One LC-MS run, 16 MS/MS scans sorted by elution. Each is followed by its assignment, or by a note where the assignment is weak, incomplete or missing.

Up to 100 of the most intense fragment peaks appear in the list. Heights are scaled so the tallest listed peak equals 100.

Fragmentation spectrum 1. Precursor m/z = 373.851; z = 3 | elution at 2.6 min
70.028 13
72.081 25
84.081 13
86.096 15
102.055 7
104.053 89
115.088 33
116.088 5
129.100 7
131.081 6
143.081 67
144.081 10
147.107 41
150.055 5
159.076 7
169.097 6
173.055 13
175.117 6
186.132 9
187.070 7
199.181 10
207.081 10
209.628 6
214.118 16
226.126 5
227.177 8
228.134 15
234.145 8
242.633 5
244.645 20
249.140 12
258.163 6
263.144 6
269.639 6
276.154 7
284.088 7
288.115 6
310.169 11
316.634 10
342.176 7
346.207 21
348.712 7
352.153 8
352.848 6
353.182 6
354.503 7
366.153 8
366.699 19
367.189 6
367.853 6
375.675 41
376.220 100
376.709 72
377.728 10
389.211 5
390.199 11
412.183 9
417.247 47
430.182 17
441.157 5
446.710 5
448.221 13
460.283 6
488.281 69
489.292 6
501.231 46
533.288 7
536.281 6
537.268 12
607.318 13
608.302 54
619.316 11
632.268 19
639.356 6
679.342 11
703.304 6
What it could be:
1) AESAAAMAEIR - 0.50
Assigned peaks: 86.096 [imm L/I]; 102.055 [imm E]; 104.053 [imm M]; 175.117 [y1]; 214.118 [int(AAA)]; 244.645 [y4++]; 288.115 [b3]; 310.169 [y5++]; 367.853 [precursor-H2O+++]; 412.183 [b5-H2O]; 417.247 [y3]; 488.281 [y4]; 501.231 [b6]; 619.316 [y5]; 632.268 [b7]; 703.304 [b8]

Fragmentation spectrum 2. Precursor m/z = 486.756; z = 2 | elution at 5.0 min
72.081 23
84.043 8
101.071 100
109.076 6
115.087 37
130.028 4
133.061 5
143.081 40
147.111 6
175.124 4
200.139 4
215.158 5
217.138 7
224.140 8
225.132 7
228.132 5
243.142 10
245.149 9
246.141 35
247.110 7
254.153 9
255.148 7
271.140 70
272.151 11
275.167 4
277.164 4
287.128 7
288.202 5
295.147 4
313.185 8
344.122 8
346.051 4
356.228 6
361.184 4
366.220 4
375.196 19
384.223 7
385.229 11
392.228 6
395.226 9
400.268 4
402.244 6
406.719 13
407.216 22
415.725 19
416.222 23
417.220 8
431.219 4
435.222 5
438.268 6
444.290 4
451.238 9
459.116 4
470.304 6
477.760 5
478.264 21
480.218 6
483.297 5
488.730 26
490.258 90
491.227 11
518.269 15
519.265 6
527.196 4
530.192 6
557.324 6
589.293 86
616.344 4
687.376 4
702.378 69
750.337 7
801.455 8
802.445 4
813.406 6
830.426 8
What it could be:
1) AAQLVDEAR - 0.99
Assigned peaks: 72.081 [imm V]; 101.071 [imm Q]; 115.087 [a2]; 143.081 [b2]; 243.142 [a3]; 271.140 [b3]; 295.147 [y5++]; 313.185 [int(AQL)]; 356.228 [a4]; 366.220 [b4-H2O]; 375.196 [y3]; 384.223 [b4]; 406.719 [y7-H2O++]; 407.216 [y7-NH3++]; 415.725 [y7++]; 451.238 [y8++]; 477.760 [precursor-H2O++]; 483.297 [b5]; 589.293 [y5]; 702.378 [y6]; 813.406 [y7-NH3]; 830.426 [y7]

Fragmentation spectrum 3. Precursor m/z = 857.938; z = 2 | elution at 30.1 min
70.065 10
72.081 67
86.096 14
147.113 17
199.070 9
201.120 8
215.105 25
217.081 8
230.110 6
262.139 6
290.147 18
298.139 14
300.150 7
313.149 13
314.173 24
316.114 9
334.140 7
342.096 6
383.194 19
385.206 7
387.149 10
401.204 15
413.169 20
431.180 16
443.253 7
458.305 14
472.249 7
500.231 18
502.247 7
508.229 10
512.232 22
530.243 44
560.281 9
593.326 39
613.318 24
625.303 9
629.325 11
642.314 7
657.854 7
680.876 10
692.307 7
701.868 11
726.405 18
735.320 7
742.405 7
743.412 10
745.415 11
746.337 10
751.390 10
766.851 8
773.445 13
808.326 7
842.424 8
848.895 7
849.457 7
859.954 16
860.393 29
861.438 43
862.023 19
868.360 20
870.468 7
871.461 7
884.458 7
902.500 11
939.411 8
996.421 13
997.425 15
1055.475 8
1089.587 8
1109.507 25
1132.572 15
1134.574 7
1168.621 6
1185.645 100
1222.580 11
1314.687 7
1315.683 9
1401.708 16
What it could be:
1) VDVSEPSVEDTVGILR - 0.90
Assigned peaks: 70.065 [imm P]; 72.081 [imm V]; 86.096 [imm L/I]; 215.105 [b2]; 314.173 [b3]; 383.194 [b4-H2O]; 401.204 [b4]; 458.305 [y4]; 502.247 [a5]; 512.232 [b5-H2O]; 530.243 [b5]; 593.326 [y11++]; 657.854 [y12++]; 773.445 [y7]; 902.500 [y8]; 1168.621 [y11-NH3]; 1185.645 [y11]; 1314.687 [y12]; 1315.683 [y12 isotope]; 1401.708 [y13]

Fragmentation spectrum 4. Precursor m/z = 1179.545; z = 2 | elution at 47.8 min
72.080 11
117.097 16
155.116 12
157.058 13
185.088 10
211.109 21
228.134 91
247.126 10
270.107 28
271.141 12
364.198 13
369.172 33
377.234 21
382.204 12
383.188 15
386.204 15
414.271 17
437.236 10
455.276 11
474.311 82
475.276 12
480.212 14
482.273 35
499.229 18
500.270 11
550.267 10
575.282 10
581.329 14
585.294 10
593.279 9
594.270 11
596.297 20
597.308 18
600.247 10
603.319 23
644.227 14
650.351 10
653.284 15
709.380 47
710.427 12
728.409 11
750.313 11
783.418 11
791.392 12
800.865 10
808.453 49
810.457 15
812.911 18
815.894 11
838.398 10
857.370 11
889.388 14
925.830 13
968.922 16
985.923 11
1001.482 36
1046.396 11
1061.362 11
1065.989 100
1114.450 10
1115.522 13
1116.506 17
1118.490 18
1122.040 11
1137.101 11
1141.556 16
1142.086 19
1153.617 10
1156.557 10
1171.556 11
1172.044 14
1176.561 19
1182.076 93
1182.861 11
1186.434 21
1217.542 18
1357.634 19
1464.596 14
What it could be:
1) VQPGDVLVSDMTDPDWEPVMK - 0.90
Assigned peaks: 72.080 [imm V]; 211.109 [b2-NH3]; 228.134 [b2]; 270.107 [int(PGD)]; 364.198 [b4-H2O]; 382.204 [b4]; 480.212 [b5-NH3]; 581.329 [int(PGDVLV)]; 596.297 [b6]; 603.319 [y5]; 709.380 [b7]; 808.453 [b8]; 1001.482 [y8]; 1065.989 [y19++]; 1116.506 [y9]; 1141.556 [b11]; 1217.542 [y10]; 1357.634 [b13]

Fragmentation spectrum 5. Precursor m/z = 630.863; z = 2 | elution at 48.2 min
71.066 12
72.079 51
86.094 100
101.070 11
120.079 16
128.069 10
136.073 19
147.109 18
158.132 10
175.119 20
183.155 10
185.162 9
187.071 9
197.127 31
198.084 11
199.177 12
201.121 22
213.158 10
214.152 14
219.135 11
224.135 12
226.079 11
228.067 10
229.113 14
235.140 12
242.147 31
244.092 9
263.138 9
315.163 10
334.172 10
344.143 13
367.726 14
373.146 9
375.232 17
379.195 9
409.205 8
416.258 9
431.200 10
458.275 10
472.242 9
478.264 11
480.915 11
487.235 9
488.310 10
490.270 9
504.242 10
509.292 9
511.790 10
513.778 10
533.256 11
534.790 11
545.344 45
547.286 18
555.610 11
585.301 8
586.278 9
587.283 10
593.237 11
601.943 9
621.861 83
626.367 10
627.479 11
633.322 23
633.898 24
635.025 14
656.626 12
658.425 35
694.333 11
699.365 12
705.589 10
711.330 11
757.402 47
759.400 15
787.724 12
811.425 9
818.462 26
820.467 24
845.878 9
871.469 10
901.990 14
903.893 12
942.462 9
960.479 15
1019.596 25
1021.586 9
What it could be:
1) QIFDVIGLSLR - 0.99
Assigned peaks: 72.079 [imm V]; 86.094 [imm L/I]; 101.070 [a1]; 120.079 [imm F]; 175.119 [y1]; 214.152 [a2]; 224.135 [b2-H2O]; 242.147 [b2]; 375.232 [y3]; 488.310 [y4]; 504.242 [b4]; 545.344 [y5]; 585.301 [b5-H2O]; 586.278 [b5-NH3]; 621.861 [precursor-H2O++]; 658.425 [y6]; 699.365 [b6-NH3]; 1019.596 [y9]

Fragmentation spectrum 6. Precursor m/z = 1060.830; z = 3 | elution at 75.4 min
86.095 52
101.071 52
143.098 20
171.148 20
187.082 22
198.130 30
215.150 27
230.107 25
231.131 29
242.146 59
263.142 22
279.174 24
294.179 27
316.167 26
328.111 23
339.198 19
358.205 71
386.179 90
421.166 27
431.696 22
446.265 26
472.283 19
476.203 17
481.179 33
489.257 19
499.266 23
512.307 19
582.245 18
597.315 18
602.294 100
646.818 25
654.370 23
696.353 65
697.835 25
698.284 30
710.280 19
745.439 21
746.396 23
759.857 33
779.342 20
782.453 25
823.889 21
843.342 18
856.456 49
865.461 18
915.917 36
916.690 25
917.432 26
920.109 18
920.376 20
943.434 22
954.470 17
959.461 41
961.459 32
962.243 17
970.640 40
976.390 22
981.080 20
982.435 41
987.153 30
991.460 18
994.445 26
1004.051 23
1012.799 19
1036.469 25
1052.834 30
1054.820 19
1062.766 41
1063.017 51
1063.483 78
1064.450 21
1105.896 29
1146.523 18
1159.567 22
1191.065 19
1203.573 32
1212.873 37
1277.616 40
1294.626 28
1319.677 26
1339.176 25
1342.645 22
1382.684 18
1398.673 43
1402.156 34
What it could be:
1) AWQLPLFEEYQEQLDSPFADMGNIGGPK - 0.90
Assigned peaks: 86.095 [imm L/I]; 101.071 [imm Q]; 339.198 [int(QLP)]; 358.205 [y4]; 386.179 [b3]; 421.166 [int(EYQ)]; 499.266 [b4]; 602.294 [y12++]; 759.857 [y15++]; 823.889 [y16++]; 856.456 [b7]; 943.434 [y18-H2O++]; 959.461 [y10]; 1054.820 [precursor-H2O+++]; 1203.573 [y12]; 1277.616 [b10]

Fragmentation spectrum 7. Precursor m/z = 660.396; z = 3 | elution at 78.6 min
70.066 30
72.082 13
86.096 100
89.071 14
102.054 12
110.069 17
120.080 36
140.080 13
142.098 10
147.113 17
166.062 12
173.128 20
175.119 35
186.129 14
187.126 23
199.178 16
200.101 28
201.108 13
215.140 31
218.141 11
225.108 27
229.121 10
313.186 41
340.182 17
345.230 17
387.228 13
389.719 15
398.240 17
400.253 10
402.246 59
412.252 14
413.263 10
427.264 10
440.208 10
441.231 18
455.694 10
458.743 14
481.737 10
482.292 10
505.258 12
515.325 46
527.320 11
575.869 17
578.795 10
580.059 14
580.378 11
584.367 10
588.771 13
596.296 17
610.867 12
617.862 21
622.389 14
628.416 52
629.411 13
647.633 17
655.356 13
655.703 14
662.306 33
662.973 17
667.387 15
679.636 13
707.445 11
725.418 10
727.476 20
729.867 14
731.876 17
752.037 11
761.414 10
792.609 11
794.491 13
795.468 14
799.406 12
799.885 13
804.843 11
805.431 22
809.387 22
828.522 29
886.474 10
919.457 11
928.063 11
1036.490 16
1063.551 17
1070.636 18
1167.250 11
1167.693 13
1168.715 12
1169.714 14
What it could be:
1) AQLLTLTAPELTVLIGGLR - 0.99
Assigned peaks: 70.066 [imm P]; 72.082 [imm V]; 86.096 [imm L/I]; 102.054 [imm E]; 175.119 [y1]; 200.101 [b2]; 313.186 [b3]; 345.230 [y3]; 402.246 [y4]; 441.231 [int(PELT)]; 515.325 [y5]; 527.320 [b5]; 584.367 [y11++]; 610.867 [y12-H2O++]; 622.389 [b6-H2O]; 628.416 [y6]; 727.476 [y7]; 794.491 [b8-H2O]; 795.468 [b8-NH3]; 828.522 [y8]; 1070.636 [y10]; 1167.693 [y11]

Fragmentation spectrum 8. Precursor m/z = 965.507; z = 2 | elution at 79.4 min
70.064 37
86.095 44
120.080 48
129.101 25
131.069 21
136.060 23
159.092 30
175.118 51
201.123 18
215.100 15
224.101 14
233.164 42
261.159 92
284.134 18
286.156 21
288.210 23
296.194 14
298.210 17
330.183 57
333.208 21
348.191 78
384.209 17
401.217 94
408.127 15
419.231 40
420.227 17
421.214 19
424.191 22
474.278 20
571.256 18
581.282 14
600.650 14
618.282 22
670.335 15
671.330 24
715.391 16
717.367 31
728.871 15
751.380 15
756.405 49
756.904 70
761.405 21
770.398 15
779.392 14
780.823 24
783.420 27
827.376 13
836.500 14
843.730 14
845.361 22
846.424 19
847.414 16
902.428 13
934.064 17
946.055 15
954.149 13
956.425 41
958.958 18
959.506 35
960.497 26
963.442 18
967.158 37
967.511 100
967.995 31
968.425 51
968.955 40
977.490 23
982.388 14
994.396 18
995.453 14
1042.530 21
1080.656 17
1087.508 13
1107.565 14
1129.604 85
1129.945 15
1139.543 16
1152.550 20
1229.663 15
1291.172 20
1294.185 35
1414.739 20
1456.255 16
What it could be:
1) FLSAPWVGLLEDGAWLR - 0.99
Assigned peaks: 70.064 [imm P]; 86.095 [imm L/I]; 120.080 [imm F]; 159.092 [imm W]; 175.118 [y1]; 233.164 [a2]; 261.159 [b2]; 330.183 [b3-H2O]; 348.191 [b3]; 401.217 [b4-H2O]; 419.231 [b4]; 474.278 [y3]; 717.367 [y6]; 756.405 [y13++]; 756.904 [y13++ isotope]; 783.420 [b7-H2O]; 846.424 [y7]; 959.506 [y8]; 1129.604 [y10]; 1414.739 [y12]

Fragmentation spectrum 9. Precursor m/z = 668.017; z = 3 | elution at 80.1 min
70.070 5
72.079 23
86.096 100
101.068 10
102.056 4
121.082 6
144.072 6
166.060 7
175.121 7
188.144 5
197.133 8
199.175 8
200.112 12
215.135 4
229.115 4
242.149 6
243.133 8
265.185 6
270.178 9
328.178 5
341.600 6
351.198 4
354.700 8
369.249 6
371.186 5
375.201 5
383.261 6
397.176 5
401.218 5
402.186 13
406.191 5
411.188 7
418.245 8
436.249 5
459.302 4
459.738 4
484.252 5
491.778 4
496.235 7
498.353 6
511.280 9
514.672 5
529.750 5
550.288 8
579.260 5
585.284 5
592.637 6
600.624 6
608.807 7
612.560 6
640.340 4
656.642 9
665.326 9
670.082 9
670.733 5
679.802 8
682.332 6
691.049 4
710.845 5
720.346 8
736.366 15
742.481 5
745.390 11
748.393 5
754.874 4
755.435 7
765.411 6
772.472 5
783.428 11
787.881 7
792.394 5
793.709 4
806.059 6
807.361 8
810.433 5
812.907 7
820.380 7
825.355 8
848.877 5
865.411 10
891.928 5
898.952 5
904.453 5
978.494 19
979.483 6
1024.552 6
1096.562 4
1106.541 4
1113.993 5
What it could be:
1) ELGDVLGVLQLEADDFLR - 0.99
Assigned peaks: 72.079 [imm V]; 86.096 [imm L/I]; 102.056 [a1]; 175.121 [y1]; 215.135 [a2]; 243.133 [b2]; 369.249 [int(VLGV)]; 397.176 [b4-H2O]; 418.245 [y3-NH3]; 496.235 [b5-H2O]; 550.288 [y4]; 665.326 [y5]; 736.366 [y6]; 755.435 [a8]; 765.411 [b8-H2O]; 783.428 [b8]; 865.411 [y7]; 978.494 [y8]; 1024.552 [b10]; 1106.541 [y9]

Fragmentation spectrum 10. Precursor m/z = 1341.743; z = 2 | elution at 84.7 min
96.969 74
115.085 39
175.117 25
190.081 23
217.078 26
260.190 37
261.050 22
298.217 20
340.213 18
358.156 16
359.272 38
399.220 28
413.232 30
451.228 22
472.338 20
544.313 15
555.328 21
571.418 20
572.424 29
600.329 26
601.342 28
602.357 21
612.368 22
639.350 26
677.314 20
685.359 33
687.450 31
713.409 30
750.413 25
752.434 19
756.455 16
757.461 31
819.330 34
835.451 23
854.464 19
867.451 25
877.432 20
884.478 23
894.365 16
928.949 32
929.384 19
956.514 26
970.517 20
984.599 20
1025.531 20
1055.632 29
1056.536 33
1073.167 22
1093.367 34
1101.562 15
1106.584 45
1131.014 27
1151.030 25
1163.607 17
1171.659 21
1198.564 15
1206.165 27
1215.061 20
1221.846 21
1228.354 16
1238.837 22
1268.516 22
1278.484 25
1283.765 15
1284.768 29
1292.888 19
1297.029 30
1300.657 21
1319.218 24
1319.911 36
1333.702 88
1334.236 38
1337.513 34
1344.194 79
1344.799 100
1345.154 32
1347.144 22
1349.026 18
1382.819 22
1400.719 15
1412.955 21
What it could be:
1) TGISGALIGNTSEVVLDALQGDVLVLK - 0.90
Assigned peaks: 260.190 [y2]; 359.272 [y3]; 472.338 [y4]; 571.418 [y5]; 600.329 [b7]; 713.409 [b8]; 752.434 [b9-H2O]; 867.451 [b10-NH3]; 884.478 [b10]; 984.599 [y9]; 1055.632 [y10]; 1206.165 [y24++]; 1283.765 [y12]; 1300.657 [b14]; 1382.819 [y13]

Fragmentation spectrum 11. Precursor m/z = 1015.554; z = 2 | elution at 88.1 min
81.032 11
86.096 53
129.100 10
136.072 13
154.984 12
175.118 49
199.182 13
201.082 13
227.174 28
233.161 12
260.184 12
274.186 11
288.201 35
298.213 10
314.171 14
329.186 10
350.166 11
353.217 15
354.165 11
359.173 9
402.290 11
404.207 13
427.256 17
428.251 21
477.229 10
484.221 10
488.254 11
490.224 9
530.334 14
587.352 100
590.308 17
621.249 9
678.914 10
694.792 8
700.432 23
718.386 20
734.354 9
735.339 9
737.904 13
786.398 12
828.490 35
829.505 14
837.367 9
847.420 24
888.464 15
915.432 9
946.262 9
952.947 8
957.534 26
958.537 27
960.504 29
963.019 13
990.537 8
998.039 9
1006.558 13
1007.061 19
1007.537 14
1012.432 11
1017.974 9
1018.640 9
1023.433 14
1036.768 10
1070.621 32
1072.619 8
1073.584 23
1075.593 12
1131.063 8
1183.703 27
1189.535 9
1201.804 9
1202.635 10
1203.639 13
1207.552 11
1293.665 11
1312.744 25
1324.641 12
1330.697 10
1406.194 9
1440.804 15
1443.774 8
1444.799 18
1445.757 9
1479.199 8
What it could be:
1) LLAEYQEILEQIGELIR - 0.99
Assigned peaks: 86.096 [imm L/I]; 175.118 [y1]; 199.182 [a2]; 227.174 [b2]; 288.201 [y2]; 298.213 [b3]; 314.171 [int(LAE)]; 427.256 [b4]; 530.334 [y4]; 587.352 [y5]; 590.308 [b5]; 700.432 [y6]; 718.386 [b6]; 828.490 [y7]; 847.420 [b7]; 957.534 [y8]; 958.537 [y8 isotope]; 960.504 [b8]; 1006.558 [precursor-H2O++]; 1007.061 [precursor-NH3++]; 1070.621 [y9]; 1073.584 [b9]; 1183.703 [y10]; 1202.635 [b10]; 1203.639 [b10 isotope]; 1312.744 [y11]; 1330.697 [b11]; 1440.804 [y12]; 1443.774 [b12]

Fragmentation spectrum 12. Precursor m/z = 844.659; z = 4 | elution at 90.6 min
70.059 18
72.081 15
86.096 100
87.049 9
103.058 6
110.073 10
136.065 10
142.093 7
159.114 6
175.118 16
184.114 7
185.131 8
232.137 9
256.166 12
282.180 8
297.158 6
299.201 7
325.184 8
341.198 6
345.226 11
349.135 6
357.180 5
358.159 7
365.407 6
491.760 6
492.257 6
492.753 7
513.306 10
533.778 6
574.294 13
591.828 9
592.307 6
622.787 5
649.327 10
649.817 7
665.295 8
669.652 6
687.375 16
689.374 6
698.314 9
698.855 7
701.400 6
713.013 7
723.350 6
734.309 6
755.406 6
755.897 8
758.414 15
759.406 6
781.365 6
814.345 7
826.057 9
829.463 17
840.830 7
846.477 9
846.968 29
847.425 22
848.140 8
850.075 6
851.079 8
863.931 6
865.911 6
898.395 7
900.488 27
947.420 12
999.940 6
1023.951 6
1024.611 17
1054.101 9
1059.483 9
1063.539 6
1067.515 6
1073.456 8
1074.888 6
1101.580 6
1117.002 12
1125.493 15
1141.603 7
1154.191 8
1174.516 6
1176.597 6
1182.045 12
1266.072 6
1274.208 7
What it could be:
1) VSIDQSLMSTDEDDKEVLEDLIAAALNDAVR - 0.90
Assigned peaks: 72.081 [imm V]; 86.096 [imm L/I]; 159.114 [a2]; 175.118 [y1]; 256.166 [int(IAA)]; 282.180 [b3-H2O]; 345.226 [y3]; 358.159 [int(LED)]; 574.294 [y5]; 687.375 [y6]; 758.414 [y7]; 900.488 [y9]; 1059.483 [b19-NH3++]; 1117.002 [b20-NH3++]; 1125.493 [b20++]; 1182.045 [b21++]

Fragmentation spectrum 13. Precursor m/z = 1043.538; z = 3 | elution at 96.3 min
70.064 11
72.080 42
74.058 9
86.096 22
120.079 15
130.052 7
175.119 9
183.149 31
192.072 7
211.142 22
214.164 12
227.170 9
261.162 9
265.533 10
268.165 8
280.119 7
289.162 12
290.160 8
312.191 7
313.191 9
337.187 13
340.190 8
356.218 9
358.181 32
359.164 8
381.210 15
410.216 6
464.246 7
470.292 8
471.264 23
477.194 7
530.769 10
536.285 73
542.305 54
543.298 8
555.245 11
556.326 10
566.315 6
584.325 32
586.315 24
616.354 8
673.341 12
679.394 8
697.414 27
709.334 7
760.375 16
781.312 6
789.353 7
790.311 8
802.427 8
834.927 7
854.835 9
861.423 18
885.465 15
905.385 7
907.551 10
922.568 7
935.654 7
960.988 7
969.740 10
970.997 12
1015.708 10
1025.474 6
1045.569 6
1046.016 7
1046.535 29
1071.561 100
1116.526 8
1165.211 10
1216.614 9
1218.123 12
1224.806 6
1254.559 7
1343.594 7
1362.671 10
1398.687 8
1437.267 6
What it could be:
1) LEDLILPIFVEEGIDDFVPITSMPGVNR - 0.90
Assigned peaks: 70.064 [imm P]; 72.080 [imm V]; 86.096 [imm L/I]; 120.079 [imm F]; 175.119 [y1]; 183.149 [int(LP-CO)]; 211.142 [int(LP)]; 261.162 [int(IF)]; 289.162 [y2]; 312.191 [int(PIT)]; 536.285 [y10++]; 542.305 [y5]; 566.315 [b5-H2O]; 584.325 [b5]; 673.341 [y6]; 697.414 [b6]; 760.375 [y7]; 861.423 [y8]; 907.551 [b8]; 1071.561 [y10]; 1216.614 [y22++]

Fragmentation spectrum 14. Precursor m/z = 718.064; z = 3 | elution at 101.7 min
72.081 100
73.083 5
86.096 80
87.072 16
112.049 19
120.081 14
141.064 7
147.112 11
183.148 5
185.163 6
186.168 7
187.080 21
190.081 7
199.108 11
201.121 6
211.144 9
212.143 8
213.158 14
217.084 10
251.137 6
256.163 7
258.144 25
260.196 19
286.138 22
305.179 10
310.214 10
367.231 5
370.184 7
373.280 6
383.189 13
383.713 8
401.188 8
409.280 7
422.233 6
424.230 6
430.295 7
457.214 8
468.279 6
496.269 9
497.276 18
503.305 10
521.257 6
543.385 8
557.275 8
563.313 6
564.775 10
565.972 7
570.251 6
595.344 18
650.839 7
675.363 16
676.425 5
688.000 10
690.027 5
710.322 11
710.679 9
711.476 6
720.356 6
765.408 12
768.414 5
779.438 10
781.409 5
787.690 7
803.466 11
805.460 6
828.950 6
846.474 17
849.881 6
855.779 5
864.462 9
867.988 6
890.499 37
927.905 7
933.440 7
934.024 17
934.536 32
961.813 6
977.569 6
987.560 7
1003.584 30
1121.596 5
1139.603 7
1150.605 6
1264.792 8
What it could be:
1) ADVPIVGPVDSVLSEMLGILK - 0.99
Assigned peaks: 72.081 [imm V]; 73.083 [imm V isotope]; 86.096 [imm L/I]; 147.112 [y1]; 183.148 [int(PI-CO)]; 185.163 [int(IV-CO)]; 201.121 [int(LS)]; 211.144 [int(PI)]; 213.158 [int(IV)]; 258.144 [a3]; 260.196 [y2]; 286.138 [b3]; 310.214 [int(VPI)]; 367.231 [int(PIVG)]; 373.280 [y3]; 383.189 [b4]; 409.280 [int(VPIV)]; 430.295 [y4]; 468.279 [a5]; 496.269 [b5]; 543.385 [y5]; 595.344 [b6]; 779.438 [y15++]; 803.466 [y7]; 828.950 [y16++]; 890.499 [y8]; 934.024 [y18++]; 1003.584 [y9]

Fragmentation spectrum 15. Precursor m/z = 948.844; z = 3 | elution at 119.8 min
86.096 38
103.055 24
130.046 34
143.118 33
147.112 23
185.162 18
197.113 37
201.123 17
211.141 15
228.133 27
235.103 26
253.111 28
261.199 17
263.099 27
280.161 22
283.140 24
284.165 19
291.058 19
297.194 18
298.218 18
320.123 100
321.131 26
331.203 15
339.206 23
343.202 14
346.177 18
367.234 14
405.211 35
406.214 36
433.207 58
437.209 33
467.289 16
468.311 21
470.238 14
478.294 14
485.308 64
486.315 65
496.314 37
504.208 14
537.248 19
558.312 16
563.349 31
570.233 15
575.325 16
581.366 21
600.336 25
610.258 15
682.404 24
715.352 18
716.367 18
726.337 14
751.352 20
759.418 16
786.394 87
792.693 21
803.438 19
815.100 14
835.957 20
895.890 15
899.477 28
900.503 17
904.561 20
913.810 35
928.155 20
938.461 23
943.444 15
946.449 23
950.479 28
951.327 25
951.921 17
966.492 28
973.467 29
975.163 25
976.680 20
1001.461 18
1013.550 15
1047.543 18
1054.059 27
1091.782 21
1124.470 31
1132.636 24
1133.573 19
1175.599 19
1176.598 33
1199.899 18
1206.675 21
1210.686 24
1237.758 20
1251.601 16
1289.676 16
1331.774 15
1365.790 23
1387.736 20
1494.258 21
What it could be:
1) DFGIPVVSIVSLTQVLEFLADDPQLK via the M+1 peak - 0.90
Assigned peaks: 86.096 [imm L/I]; 147.112 [y1]; 235.103 [a2]; 263.099 [b2]; 320.123 [b3]; 367.234 [int(GIPV)]; 405.211 [a4]; 433.207 [b4]; 485.308 [y4]; 600.336 [y5]; 715.352 [y6]; 786.394 [y7]; 899.477 [y8]; 1175.599 [y10]; 1176.598 [y10 isotope]; 1387.736 [y12]

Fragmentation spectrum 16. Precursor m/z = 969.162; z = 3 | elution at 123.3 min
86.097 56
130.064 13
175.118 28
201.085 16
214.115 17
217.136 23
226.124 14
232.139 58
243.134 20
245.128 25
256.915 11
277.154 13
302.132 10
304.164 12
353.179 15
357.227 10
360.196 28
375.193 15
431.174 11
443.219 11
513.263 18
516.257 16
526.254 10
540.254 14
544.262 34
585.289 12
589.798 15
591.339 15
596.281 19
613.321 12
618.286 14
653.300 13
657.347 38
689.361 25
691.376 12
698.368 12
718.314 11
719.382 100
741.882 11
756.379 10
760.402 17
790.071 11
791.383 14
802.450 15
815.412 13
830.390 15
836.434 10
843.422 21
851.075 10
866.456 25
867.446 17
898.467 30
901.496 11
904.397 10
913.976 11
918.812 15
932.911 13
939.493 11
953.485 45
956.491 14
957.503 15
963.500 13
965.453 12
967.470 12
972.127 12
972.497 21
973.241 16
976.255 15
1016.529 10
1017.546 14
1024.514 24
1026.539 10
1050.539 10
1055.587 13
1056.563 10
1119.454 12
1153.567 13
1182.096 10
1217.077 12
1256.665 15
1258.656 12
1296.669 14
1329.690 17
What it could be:
1) TAEELLGELVAAALEELEASFPYVQGR - 0.99
Assigned peaks: 86.097 [imm L/I]; 175.118 [y1]; 232.139 [y2]; 302.132 [b3]; 360.196 [y3]; 431.174 [b4]; 526.254 [b5-H2O]; 544.262 [b5]; 657.347 [b6]; 719.382 [y6]; 815.412 [a8]; 843.422 [b8]; 866.456 [y7]; 953.485 [y8]; 956.491 [b9]; 957.503 [b9 isotope]; 963.500 [precursor-NH3+++]; 1024.514 [y9]; 1153.567 [y10]

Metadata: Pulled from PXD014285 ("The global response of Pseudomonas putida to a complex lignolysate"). Organism: Pseudomonas putida KT2440. Recorded for this sample: strain: KT2440; material: cell pellet; time: 10 hours. Protein cleavage by trypsin. Tandem mass spectra were obtained on 6550 iFunnel Q-TOF LC/MS.